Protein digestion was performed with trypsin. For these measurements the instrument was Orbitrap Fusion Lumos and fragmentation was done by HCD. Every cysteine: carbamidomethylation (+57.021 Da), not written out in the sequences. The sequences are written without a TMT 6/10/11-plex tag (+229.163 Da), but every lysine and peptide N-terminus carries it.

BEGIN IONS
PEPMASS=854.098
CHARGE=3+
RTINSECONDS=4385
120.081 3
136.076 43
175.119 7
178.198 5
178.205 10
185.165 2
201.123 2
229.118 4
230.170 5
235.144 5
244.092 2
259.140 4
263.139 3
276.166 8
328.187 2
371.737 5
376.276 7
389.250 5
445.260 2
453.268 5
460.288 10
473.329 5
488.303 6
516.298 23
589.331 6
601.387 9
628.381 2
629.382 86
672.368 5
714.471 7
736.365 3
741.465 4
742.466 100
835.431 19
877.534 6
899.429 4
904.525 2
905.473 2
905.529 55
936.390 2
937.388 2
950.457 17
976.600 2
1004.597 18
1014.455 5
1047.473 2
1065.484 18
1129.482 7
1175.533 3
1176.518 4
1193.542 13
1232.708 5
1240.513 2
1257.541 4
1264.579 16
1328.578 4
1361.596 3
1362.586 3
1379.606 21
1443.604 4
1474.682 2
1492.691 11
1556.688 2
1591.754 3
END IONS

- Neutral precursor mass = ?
  (m/z − 1.00728) × 3 = 2559.272 Da.

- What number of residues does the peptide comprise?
  The peptide is 21 residues long.

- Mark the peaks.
  175.12  y(1)
276.17  y(2)
389.25  y(3)
460.29  y(4)
589.33  y(5)
736.37  y(6)
899.43  y(7)
1014.46  y(8)
1129.48  y(9)
1257.54  y(10)
1328.58  y(11)
1443.60  y(12)
1556.69  y(13)
445.26  b(3)
516.30  b(4)
629.38  b(5)
742.47  b(6)
905.53  b(7)
1004.60  b(8)
1232.71  b(10)
259.14  y(2)-NH3
672.37  y(6)-CH4SO
835.43  y(7)-CH4SO
950.46  y(8)-CH4SO
1065.48  y(9)-CH4SO
1193.54  y(10)-CH4SO
1240.51  y(10)-NH3
1264.58  y(11)-CH4SO
1379.61  y(12)-CH4SO
1492.69  y(13)-CH4SO
1591.75  y(14)-CH4SO
488.30  a(4)
601.39  a(5)
714.47  a(6)
877.53  a(7)
976.60  a(8)
201.12  int ID-CO
229.12  int ID
235.14  int YV-CO
244.09  int QD
263.14  int YV
328.19  int VID
136.08  imm(Y)
230.17  whole tag

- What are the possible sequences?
  * GTGALIYVIDAQDDYM[Oxidation]EALTR, secure